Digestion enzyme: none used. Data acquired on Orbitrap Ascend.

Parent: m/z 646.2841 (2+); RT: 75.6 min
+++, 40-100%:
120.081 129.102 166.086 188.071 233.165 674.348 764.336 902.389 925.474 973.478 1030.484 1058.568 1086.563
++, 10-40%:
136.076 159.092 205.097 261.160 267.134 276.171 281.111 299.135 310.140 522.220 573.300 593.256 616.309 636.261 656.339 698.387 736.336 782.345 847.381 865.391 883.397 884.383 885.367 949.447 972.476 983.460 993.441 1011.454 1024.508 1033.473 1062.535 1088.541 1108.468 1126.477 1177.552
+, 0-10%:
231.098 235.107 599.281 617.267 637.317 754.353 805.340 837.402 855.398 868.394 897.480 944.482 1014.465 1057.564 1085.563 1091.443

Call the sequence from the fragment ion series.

With a charge of 2+, the precursor at m/z 646.2841 amounts to 1290.554 Da as a neutral molecule.

With water plus a proton (19.018) as the starting point, the y ladder from the C-terminus reads:
y1 166.086: +147.068 = F
y2 281.111: +115.025 = D
y ion 1033.473: +752.362 = a gap, left open
MH+ exceeds the last y ion by 258.09, corresponding to perhaps E + E

Reading from the N-terminal end, the b series starts at a proton (1.007):
b ion 782.345: +781.338 = a gap, left open
b ion 883.397: +101.052 = T
b ion 1011.454: +128.057 = Q
b ion 1126.477: +115.023 = D
End of the b ladder to MH+ - H2O: 147.07 = F

The complement of y 1033.473 lies 523.25 from b 782.345: a gap, left open

These steps get as far as [258.09][523.25]TQDF, leaving the gaps open.

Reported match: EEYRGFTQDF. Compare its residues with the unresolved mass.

Gap 258.09 -> EE (258.085)
Gap 523.25 -> YRGF (523.254)
The whole peptide comes to 1290.552 Da, against 1290.554 measured.

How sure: 99%
Annotated peaks: 120.081 = F immonium; 136.076 = Y immonium; 166.086 = y1; 231.098 = a2; 281.111 = y2; 617.267 = b5-H2O; 754.353 = a6; 764.336 = b6-H2O; 782.345 = b6; 855.398 = a7; 865.391 = b7-H2O; 883.397 = b7; 983.460 = a8; 993.441 = b8-H2O; 1011.454 = b8; 1033.473 = y8; 1108.468 = b9-H2O; 1126.477 = b9
Likely interfering peptide: IFKPPDPDNTF [z=2] - 261.160 = b2; 267.134 = y2; 593.256 = y5; 698.387 = b6; 805.340 = y7; 902.389 = y8; 1024.508 = b9; 1030.484 = y9; 1177.552 = y10